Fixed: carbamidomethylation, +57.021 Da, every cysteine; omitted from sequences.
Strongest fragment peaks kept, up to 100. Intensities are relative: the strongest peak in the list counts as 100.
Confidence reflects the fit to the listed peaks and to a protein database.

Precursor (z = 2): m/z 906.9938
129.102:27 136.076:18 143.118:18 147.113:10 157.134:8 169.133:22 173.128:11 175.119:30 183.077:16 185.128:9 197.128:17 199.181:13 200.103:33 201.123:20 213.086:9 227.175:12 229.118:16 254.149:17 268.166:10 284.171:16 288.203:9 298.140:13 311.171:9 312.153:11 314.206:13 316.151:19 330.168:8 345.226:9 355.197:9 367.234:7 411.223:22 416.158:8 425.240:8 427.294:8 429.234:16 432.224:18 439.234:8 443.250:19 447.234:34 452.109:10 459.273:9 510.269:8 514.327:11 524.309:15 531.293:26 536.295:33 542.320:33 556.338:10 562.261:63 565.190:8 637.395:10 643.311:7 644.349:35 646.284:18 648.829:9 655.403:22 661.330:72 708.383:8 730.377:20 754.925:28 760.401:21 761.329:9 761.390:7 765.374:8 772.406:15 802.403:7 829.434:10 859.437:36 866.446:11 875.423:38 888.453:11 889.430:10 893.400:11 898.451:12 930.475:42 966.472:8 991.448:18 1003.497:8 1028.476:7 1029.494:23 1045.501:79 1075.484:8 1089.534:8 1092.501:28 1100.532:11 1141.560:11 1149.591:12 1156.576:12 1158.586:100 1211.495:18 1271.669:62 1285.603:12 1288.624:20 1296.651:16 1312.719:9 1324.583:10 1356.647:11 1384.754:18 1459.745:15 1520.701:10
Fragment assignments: 175.119 is y1, 288.203 is y2, 345.226 is y3, 459.273 is y4, 644.349 is y6, 772.406 is y7, 859.437 is y8, 930.475 is y9, 1045.501 is y10, 1158.586 is y11, 1271.669 is y12, 1384.754 is y13, 229.118 is b2, 316.151 is b3, 429.234 is b4, 542.320 is b5, 655.403 is b6, 1028.476 is y10-NH3, 1141.560 is y11-NH3, 298.140 is b3-H2O, 411.223 is b4-H2O, 524.309 is b5-H2O, 637.395 is b6-H2O, 201.123 is a2, 514.327 is a5, 312.153 is int ESL-H2O, 314.206 is int SLL, 330.168 is int ESL, 427.294 is int SLLI, 443.250 is int ESLL
Call: VESLLILDASQGQNGLR
Reliability: very strong, 99%
Close rivals: none close
Chemical formula: C77H133N23O27; Theoretical neutral mass: 1811.9741 Da; Precursor mass error: -0.6 ppm; Matched intensity: 40%; Bonds covered: 14 of 16; Order not fixed by the main ion series: V1-E2, G12-Q13

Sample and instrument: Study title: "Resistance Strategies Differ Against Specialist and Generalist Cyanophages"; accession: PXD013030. The sample: organism: Synechococcus; treatment: uninfected. The protein sample was treated with trypsin for digestion. The instrument was Q Exactive, and the fragmentation method was HCD.